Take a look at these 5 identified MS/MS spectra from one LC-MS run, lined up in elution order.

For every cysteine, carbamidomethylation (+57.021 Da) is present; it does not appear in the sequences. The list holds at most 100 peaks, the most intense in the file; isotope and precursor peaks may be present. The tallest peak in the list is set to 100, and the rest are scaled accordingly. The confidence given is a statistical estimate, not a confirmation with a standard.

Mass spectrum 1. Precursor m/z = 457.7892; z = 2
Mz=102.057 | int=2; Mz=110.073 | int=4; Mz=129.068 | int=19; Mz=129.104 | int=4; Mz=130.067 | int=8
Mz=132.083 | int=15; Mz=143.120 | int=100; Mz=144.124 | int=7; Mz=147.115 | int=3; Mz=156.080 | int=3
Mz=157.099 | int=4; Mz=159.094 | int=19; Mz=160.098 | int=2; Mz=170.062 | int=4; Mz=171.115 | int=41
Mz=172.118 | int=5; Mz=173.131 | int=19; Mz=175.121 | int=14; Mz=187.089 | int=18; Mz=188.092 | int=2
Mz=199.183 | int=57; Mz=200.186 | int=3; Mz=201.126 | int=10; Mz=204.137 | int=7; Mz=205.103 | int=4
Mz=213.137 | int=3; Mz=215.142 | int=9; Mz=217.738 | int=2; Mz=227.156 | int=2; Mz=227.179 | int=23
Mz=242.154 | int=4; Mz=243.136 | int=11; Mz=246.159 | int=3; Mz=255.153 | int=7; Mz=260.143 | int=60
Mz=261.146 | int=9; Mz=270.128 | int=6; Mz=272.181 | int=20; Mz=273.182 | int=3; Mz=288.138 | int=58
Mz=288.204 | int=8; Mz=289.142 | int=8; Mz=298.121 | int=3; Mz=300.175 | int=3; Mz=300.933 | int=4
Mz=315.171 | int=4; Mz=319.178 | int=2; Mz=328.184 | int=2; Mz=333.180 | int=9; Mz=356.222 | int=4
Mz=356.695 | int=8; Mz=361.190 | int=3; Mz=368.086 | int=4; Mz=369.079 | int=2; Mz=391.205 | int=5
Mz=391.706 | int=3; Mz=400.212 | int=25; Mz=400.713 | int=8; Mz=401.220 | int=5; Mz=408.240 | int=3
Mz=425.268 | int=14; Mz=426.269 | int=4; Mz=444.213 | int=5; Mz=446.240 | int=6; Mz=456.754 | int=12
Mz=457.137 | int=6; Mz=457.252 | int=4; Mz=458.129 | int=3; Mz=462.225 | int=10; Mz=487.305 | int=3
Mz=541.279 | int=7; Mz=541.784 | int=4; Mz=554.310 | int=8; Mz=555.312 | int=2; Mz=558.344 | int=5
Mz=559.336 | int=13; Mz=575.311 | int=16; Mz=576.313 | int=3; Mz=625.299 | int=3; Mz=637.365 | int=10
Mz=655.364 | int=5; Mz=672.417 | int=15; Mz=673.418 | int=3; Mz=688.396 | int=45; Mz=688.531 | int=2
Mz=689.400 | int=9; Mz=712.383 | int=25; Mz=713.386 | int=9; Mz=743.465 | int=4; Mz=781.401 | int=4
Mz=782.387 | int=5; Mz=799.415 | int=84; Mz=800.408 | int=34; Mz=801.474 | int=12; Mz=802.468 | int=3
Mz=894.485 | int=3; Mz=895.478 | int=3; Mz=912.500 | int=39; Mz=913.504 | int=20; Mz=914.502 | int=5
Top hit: IIIIEEGK [confident, 99%]
Calculated monoisotopic mass: 913.5484 Da
Explained intensity: 18%
Backbone bonds with an ion: 7 of 7
Protein match: ABC transporter ATP-binding protein (RAK27_10390, A0AAW9K749)
Measured neutral mass: 913.564 Da
Matched peaks: {"199.183": "a2", "688.396": "y6", "227.179": "b2", "575.311": "y5", "801.474": "y7", "462.225": "y4", "689.400": "y6 13C", "333.180": "y3", "204.137": "y2", "444.213": "y4-H2O", "129.104": "y1-H2O", "315.171": "y3-H2O", "576.313": "y5 13C", "200.186": "a2 13C", "147.115": "y1", "102.057": "imm E"}
Apparently also in the isolation window: AVTWISGTEHIR (3+, m/z 457.25): b2 171.115, y1 175.121, y3 425.268, y4 554.310, y5 655.364, y6 712.383, y7 799.415, y8 912.500

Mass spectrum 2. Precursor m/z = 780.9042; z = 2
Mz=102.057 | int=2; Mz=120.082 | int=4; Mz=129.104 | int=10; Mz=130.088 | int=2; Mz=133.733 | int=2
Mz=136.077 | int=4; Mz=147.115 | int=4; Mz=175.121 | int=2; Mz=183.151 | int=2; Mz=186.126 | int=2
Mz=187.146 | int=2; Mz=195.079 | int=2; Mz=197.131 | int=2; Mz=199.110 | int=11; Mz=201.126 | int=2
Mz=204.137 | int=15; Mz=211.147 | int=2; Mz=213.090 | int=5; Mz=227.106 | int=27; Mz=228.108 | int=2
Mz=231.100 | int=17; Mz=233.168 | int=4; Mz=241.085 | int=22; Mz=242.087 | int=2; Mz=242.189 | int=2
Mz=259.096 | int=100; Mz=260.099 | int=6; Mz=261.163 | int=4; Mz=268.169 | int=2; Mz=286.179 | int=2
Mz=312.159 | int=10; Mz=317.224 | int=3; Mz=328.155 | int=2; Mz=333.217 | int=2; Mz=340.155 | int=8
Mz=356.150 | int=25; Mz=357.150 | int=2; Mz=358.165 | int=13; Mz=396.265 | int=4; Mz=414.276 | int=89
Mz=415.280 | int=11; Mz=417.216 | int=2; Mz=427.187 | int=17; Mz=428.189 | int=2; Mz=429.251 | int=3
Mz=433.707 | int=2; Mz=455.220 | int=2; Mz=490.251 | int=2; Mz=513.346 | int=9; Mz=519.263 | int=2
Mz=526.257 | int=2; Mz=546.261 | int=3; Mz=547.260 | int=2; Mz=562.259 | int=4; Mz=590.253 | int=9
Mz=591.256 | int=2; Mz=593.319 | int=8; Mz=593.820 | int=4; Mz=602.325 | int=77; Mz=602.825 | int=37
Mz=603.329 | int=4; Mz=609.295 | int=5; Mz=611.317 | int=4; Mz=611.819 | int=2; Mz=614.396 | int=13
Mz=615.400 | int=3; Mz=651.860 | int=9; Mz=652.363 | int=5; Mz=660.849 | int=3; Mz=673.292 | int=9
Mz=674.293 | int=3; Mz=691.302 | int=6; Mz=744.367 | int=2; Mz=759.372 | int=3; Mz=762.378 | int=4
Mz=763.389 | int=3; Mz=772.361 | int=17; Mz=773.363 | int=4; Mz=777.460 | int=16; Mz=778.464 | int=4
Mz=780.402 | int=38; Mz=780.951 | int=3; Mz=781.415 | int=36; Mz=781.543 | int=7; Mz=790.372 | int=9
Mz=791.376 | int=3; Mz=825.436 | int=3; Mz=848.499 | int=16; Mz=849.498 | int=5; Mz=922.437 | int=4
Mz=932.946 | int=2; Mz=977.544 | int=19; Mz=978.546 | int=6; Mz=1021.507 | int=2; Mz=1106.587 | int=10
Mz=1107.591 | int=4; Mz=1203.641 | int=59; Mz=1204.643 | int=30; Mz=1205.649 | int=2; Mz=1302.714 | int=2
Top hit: EEVPEEAYTVPLGK [confident, 99%]
Calculated monoisotopic mass: 1559.7719 Da
Explained intensity: 77%
Backbone bonds with an ion: 12 of 13
Protein match: Alpha-ketoacid dehydrogenase subunit beta (RAK27_16745, A0AAW9KDU2)
Measured neutral mass: 1559.794 Da
Matched peaks: {"259.096": "b2", "414.276": "y4", "602.325": "y11 2+", "1203.641": "y11", "602.825": "y11 2+ 13C", "1204.643": "y11 13C", "227.106": "int(PE)", "356.150": "int(PEE)", "241.085": "b2-H2O", "977.544": "y9", "231.100": "a2", "427.187": "int(PEEA)", "848.499": "y8", "777.460": "y7", "204.137": "y2", "358.165": "b3", "614.396": "y6", "199.110": "int(PE-CO)", "415.280": "y4 13C", "129.104": "y1-H2O", "1106.587": "y10", "651.860": "y12 2+", "513.346": "y5", "590.253": "int(PEEAY)", "593.319": "y11-H2O 2+", "340.155": "b3-H2O", "978.546": "y9 13C", "691.302": "int(PEEAYT)", "260.099": "b2 13C", "652.363": "y12 2+ 13C", "849.498": "y8 13C", "778.464": "y7 13C", "147.115": "y1", "396.265": "y4-H2O", "136.077": "imm Y", "603.329": "y11 2+ 13C2", "1107.591": "y10 13C", "593.820": "y11-H2O 2+ 13C", "317.224": "y3", "615.400": "y6 13C", "186.126": "y2-H2O", "1302.714": "y12", "1205.649": "y11 13C2", "428.189": "int(PEEA) 13C", "357.150": "int(PEE) 13C", "201.126": "int(TV)", "591.256": "int(PEEAY) 13C", "102.057": "a1", "130.088": "y1-NH3", "268.169": "int(PLG)", "455.220": "b4", "228.108": "int(PE) 13C", "183.151": "int(PL-CO)", "242.087": "b2-H2O 13C", "211.147": "int(PL)", "197.131": "int(VP)"}

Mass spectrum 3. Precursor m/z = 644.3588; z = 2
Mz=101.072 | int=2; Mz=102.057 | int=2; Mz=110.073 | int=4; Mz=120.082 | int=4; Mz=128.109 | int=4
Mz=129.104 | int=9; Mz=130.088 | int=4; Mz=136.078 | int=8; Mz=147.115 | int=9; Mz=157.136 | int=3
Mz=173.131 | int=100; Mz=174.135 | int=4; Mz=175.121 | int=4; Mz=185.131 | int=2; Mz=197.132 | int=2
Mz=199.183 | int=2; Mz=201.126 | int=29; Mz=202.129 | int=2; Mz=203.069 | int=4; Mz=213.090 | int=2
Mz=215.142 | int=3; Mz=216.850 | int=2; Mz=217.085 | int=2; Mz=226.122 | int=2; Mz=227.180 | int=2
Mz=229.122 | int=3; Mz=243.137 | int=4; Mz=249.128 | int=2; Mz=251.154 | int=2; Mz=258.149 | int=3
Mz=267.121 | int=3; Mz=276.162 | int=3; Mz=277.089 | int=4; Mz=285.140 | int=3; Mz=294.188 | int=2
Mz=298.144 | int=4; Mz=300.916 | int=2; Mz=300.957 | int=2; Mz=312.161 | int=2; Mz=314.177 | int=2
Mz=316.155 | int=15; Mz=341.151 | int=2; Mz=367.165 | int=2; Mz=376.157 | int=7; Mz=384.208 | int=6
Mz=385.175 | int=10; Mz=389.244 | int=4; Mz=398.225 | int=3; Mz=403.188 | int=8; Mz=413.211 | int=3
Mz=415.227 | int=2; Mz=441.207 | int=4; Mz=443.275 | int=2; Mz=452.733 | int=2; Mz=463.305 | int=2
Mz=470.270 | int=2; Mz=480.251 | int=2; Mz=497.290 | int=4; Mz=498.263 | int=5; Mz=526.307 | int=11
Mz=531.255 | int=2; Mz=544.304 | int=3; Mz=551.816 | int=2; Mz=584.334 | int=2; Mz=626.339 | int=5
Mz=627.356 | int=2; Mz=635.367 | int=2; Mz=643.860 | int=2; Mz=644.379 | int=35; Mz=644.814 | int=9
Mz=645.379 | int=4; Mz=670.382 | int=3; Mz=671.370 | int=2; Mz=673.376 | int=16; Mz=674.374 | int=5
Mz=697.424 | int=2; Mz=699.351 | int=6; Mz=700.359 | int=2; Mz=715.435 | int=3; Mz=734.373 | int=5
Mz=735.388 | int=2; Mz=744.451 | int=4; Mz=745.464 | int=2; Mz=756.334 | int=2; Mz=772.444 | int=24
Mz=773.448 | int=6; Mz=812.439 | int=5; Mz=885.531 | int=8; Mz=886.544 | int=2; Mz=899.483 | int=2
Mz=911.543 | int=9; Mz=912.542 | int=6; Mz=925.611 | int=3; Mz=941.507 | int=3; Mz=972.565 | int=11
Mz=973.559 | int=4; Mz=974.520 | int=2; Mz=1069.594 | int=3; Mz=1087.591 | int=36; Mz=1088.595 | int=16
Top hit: SIDSIVFHIEK [confident, 99%]
Calculated monoisotopic mass: 1286.6871 Da
Explained intensity: 64%
Backbone bonds with an ion: 9 of 10
Measured neutral mass: 1286.703 Da
Matched peaks: {"173.131": "a2", "1087.591": "y9", "201.126": "b2", "772.444": "y6", "1088.595": "y9 13C", "673.376": "y5", "316.155": "b3", "972.565": "y8", "526.307": "y4", "385.175": "b4-H2O", "129.104": "y1-H2O", "147.115": "y1", "403.188": "b4", "885.531": "y7", "384.208": "int(VFH)", "773.448": "y6 13C", "498.263": "b5-H2O", "674.374": "y5 13C", "389.244": "y3", "174.135": "a2 13C", "120.082": "imm F", "110.073": "imm H", "243.137": "int(IE)", "497.290": "int(IVFH)", "203.069": "int(DS)", "130.088": "y1-NH3", "298.144": "b3-H2O", "276.162": "y2", "398.225": "int(FHI)", "215.142": "int(IE-CO)", "285.140": "int(FH)", "544.304": "y9 2+", "258.149": "y2-H2O", "229.122": "int(ID)", "251.154": "int(HI)", "415.227": "int(DSIV)", "202.129": "b2 13C", "102.057": "imm E"}

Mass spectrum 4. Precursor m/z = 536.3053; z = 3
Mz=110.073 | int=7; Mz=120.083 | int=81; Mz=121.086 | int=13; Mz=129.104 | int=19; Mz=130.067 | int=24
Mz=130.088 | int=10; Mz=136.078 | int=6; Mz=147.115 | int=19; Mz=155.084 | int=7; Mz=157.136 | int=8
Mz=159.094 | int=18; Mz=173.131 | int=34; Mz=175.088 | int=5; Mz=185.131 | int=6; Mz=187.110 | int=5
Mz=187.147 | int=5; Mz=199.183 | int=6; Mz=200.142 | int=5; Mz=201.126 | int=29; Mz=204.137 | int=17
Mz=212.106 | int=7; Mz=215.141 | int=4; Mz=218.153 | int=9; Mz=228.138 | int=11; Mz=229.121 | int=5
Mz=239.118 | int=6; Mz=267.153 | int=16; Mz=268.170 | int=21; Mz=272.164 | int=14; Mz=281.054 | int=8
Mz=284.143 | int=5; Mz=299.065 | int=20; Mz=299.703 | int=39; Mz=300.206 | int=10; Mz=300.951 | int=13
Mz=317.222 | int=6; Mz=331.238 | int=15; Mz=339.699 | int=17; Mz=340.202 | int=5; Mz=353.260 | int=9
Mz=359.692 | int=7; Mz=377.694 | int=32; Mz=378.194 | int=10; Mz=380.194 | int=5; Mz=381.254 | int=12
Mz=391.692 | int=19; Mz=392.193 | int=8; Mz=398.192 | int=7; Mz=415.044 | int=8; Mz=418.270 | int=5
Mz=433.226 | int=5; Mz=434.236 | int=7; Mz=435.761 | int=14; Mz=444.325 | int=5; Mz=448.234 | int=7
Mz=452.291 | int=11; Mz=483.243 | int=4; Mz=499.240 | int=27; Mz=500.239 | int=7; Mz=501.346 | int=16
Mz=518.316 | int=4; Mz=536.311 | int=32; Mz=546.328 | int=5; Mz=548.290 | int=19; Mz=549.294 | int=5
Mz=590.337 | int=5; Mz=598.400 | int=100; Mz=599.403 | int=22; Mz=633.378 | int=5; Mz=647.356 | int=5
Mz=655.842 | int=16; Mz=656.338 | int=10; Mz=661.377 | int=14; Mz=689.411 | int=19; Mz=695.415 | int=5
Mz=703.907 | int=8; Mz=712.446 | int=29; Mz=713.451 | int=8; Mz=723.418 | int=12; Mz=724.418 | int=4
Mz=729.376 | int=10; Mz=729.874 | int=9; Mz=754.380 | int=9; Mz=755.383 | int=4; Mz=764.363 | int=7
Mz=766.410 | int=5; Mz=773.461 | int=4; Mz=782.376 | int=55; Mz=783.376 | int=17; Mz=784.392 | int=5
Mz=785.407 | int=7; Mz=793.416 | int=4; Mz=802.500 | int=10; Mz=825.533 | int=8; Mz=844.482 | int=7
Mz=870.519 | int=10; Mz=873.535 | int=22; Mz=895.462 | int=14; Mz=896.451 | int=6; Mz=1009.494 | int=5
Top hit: M[Oxidation]IHTPWLNPGLLAK [confident, 99%]
Calculated monoisotopic mass: 1605.8701 Da
Explained intensity: 45%
Backbone bonds with an ion: 10 of 13
Protein match: Amidohydrolase (RAK27_16275, A0AAW9K6H0)
Measured neutral mass: 1605.894 Da
Matched peaks: {"598.400": "y6", "782.376": "b6", "299.703": "y6 2+", "712.446": "y7", "201.126": "y2-NH3", "499.240": "b4", "599.403": "y6 13C", "268.170": "int(PGL)", "391.692": "b6 2+", "129.104": "y1-H2O", "147.115": "y1", "159.094": "imm W", "783.376": "b6 13C", "501.346": "y5", "331.238": "y3", "895.462": "b7", "381.254": "int(PGLL)", "452.291": "int(PGLLA)", "300.206": "y6 2+ 13C", "130.088": "y1-NH3", "754.380": "a6", "218.153": "y2", "825.533": "y8", "713.451": "y7 13C", "392.193": "b6 2+ 13C", "110.073": "imm H", "764.363": "b6-H2O", "398.192": "b3", "448.234": "b7 2+", "500.239": "b4 13C", "546.328": "y10-NH3 2+", "200.142": "y2-H2O", "444.325": "y4", "695.415": "y7-NH3", "755.383": "a6 13C"}

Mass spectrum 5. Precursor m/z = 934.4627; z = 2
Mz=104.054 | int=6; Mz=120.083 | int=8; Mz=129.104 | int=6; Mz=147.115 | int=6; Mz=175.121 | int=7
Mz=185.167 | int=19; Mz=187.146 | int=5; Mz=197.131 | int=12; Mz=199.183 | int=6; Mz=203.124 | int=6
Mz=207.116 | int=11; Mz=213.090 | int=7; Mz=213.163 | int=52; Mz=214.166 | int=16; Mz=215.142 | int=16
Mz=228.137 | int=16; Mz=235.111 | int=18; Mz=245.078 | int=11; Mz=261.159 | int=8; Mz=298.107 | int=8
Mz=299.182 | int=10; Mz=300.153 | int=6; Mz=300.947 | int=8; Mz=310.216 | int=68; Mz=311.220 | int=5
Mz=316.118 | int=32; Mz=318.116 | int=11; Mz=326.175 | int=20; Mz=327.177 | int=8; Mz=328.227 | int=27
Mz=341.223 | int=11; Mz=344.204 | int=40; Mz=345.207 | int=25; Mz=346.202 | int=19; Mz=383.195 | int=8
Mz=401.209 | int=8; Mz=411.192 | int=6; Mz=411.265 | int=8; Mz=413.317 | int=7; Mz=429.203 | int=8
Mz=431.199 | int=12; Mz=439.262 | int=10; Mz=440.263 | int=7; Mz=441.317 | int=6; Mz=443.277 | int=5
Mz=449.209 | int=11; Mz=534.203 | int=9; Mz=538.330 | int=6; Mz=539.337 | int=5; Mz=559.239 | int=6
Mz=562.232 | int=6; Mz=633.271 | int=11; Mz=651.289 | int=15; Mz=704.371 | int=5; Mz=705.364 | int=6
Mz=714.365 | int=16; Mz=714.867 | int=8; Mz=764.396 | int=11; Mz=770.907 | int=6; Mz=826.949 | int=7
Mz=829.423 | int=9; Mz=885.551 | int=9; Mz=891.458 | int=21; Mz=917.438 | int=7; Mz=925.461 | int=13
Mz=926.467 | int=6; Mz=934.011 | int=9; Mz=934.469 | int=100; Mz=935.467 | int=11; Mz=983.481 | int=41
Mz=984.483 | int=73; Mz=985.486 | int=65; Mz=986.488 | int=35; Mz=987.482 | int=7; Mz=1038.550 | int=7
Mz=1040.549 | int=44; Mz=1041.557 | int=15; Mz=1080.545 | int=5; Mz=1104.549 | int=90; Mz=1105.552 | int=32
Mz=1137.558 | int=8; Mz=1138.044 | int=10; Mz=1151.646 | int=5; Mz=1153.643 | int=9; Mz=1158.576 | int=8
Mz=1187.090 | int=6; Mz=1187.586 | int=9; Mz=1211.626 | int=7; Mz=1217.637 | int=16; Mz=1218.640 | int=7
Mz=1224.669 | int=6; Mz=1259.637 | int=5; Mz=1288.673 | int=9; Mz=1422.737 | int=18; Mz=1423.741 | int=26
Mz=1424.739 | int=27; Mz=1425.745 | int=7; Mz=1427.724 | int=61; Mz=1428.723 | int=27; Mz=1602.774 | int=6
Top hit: SFVDMALPENSLEM[Oxidation]LR [fairly confident, 90%]
Calculated monoisotopic mass: 1866.8856 Da
Explained intensity: 26%
Backbone bonds with an ion: 6 of 15
Protein match: 2-succinyl-5-enolpyruvyl-6-hydroxy-3-cyclohexene-1-carboxylate synthase (menD, A0AAW9JUB2)
Measured neutral mass: 1866.911 Da
Matched peaks: {"934.469": "parent 2+", "1104.549": "y9", "1040.549": "y9-CH4SO", "1105.552": "y9 13C", "235.111": "b2", "1217.637": "y10", "1041.557": "y9-CH4SO 13C", "651.289": "b6", "925.461": "parent-H2O 2+", "431.199": "b4-H2O", "207.116": "a2", "449.209": "b4", "1288.673": "y11", "1153.643": "y10-CH4SO", "120.083": "imm F", "1218.640": "y10 13C", "175.121": "y1", "104.054": "imm M", "1224.669": "y11-CH4SO"}

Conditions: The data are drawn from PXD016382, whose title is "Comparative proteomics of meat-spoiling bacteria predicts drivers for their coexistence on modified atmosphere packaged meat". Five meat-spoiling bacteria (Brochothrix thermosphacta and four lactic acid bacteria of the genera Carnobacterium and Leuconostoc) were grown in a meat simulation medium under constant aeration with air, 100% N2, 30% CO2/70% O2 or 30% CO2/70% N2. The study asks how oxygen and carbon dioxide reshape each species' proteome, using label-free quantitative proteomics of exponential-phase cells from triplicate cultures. Experimental condition: material: bacterial cells; medium: meat simulation medium; time: exponential growth phase. enzyme=trypsin. How were the spectra acquired? On Q Exactive HF-X, using HCD.